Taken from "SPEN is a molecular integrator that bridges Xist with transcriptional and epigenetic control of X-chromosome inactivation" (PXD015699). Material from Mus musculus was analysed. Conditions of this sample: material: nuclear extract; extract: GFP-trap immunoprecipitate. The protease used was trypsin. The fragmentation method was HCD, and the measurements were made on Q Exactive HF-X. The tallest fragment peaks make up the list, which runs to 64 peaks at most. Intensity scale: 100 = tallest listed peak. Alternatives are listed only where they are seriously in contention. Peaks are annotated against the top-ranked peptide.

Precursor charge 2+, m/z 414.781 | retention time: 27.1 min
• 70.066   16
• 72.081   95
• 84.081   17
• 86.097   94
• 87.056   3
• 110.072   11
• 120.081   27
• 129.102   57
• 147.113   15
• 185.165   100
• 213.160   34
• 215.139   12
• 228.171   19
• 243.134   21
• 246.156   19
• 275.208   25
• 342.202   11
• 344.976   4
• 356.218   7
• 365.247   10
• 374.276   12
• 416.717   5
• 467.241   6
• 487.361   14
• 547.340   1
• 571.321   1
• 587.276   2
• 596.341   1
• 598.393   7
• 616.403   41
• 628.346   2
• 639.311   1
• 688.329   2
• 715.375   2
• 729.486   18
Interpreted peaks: 72.081 -> Imm-V, 84.081 -> Imm-K-NH3, 86.097 -> Imm-L/I, 129.102 -> y1-H2O, 147.113 -> y1, 185.165 -> a2, 213.160 -> b2, 215.139 -> int(LE-CO), 228.171 -> int(VK), 243.134 -> int(LE), 275.208 -> y2, 342.202 -> b3, 356.218 -> int(LEI), 365.247 -> y6^2, 374.276 -> y3, 487.361 -> y4, 598.393 -> y5-H2O, 616.403 -> y5, 729.486 -> y6
Candidate: VLEIVKK (50%); alternatively VIELVKK (50%)
Mass alone cannot separate the I and L versions.